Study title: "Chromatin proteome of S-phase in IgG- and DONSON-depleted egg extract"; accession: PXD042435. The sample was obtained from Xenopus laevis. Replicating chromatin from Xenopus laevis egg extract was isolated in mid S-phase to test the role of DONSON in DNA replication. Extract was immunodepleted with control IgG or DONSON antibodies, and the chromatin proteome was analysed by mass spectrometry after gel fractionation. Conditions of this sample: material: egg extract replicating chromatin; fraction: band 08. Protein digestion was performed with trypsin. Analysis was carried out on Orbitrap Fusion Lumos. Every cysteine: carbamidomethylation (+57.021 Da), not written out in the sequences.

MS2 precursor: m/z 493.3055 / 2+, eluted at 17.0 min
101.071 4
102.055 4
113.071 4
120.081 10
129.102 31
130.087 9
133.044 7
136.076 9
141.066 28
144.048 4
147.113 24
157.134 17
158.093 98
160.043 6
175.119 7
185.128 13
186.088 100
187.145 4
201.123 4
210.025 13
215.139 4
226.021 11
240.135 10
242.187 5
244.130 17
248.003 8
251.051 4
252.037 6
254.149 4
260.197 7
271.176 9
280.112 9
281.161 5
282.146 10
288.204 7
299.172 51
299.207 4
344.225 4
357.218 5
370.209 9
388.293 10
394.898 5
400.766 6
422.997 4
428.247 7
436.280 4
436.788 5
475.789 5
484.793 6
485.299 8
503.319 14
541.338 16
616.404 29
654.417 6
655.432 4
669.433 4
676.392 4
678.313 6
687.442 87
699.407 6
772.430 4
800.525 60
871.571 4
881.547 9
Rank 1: NALAIDKLK (prob. 0.99)
Modifications: none
Chemical formula: C44H80N12O13
Share of listed intensity explained: 71%
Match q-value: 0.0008
Stretches of unproven order: none
Matched peaks: y1+ +K = 147.113 | y2+ +L = 260.197 | y3+ +K = 388.293 | y4+ +D = 503.319 | y5+ +I = 616.404 | y6+ +A = 687.442 | y6++ = 344.225 | y7+ +L = 800.525 | y7++ = 400.766 | y8++ +A = 436.280 | b2+ +NA = 186.088 | b3+ +L = 299.172 | b4+ +A = 370.209 | y1-H2O+ = 129.102 | y1-NH3+ = 130.087 | y2-H2O+ = 242.187 | y6-H2O+ = 669.433 | b3-H2O+ = 281.161 | b3-NH3+ = 282.146 | a2+ = 158.093 | a3+ = 271.176 | prec-NH3++ = 484.793 | int AL-CO = 157.134 | int AL = 185.128 | int DK = 244.130 | prec-NH3++ isotope = 485.299